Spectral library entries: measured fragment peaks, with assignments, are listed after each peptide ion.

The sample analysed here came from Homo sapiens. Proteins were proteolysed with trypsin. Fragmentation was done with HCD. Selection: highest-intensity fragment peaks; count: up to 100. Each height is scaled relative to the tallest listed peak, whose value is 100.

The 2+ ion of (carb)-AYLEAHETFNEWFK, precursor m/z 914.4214
120.081; 17 = Imm-F
129.102; 25 = y1-H2O
130.065; 17
130.086; 16 = y1-NH3
136.076; 99 = Imm-Y
147.113; 35 = y1
159.092; 84 = Imm-W
181.108; 5 = int. AH-CO
192.077; 4
207.113; 12
209.103; 14 = int. AH
215.139; 4 = int. LE-CO
235.108; 18
239.114; 4 = int. HE-CO
243.134; 21 = int. LE
244.093; 10 = int. NE
249.159; 9
250.118; 7 = a2
267.109; 14 = int. HE
276.170; 11 = y2-H2O
277.155; 8 = y2-NH3
278.114; 100 = b2
294.181; 53 = y2
306.160; 9
314.171; 4 = int. LEA
320.135; 5 = int. EAH-H2O
338.146; 16 = int. EAH
348.192; 8
363.203; 6 = a3
374.171; 7
388.150; 11
391.162; 6 = int. FNE
391.197; 43 = b3
406.198; 11 = int. YLE
430.172; 6 = int. NEW
439.194; 5 = int. AHET
449.178; 4
451.229; 5 = int. LEAH
467.189; 8 = int. EAHE
473.239; 6
477.234; 8 = y7-H2O²⁺
480.260; 28 = y3
492.209; 9 = int. ETFN
501.235; 12
520.240; 22 = b4
550.226; 5
591.276; 8 = b5
603.241; 4
609.304; 7 = y4
619.284; 14 = y9²⁺
621.252; 6
629.269; 6
654.805; 6 = y10²⁺
657.337; 6
685.331; 5
700.303; 5
711.310; 4
723.347; 11 = y5
728.338; 10 = b6
730.316; 4
758.310; 16
776.372; 6
801.355; 4
811.341; 4
814.377; 7
829.345; 16
840.354; 6
857.382; 14 = b7
870.416; 9 = y6
893.421; 5
916.401; 5
940.398; 5
942.431; 4
944.392; 9
953.450; 5 = y7-H2O
958.408; 13
971.462; 23 = y7
980.519; 7
987.437; 4
1015.429; 5
1067.544; 8
1071.478; 8
1082.494; 6 = y8-H2O
1087.487; 7 = b9-H2O
1100.506; 26 = y8
1105.492; 11 = b9
1144.470; 5
1176.535; 6
1180.629; 4
1219.540; 12 = b10
1234.540; 6
1237.562; 21 = y9
1305.572; 15
1308.601; 20 = y10
1331.549; 9 = b11-NH3
1348.580; 21 = b11
1420.632; 5
1437.645; 14 = y11
1534.666; 4 = b12
1550.718; 5 = y12
Chance of being right: 0.99